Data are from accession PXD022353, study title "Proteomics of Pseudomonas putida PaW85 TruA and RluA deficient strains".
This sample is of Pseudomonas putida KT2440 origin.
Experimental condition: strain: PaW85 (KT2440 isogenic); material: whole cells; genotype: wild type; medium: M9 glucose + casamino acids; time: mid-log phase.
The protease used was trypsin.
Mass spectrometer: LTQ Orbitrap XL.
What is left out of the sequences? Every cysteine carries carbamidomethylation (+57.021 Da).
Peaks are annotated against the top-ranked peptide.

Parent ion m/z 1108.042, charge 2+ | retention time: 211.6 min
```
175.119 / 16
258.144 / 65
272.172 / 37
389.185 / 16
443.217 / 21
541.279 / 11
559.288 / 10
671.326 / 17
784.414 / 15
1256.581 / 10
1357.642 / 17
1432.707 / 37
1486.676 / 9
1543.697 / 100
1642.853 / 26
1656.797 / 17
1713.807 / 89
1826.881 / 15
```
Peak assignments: 175.119 y1 +R | 443.217 y3 +MH | 671.326 y5 +EV | 784.414 y6 +I | 1256.581 y10 | 1357.642 y11 +T | 1486.676 y12 +E | 1543.697 y13 +G | 1656.797 y14 +L | 1713.807 y15 +G | 1826.881 y16 +L | 258.144 b3 +SGL | 389.185 b4 +M | 559.288 b6 +LG | 541.279 b6-H2O
Call: SGLMLGLGETDEEVIEVMHR, 0.99
Mods: none
Formula: C93H155N25O33S2
Calculated monoisotopic mass: 2214.0661 Da
Backbone bonds with an ion: 12 of 19
From protein: Lipoyl synthase (lipA, Q88DM5)
Protein positions: 248-267
Taxon: Pseudomonas putida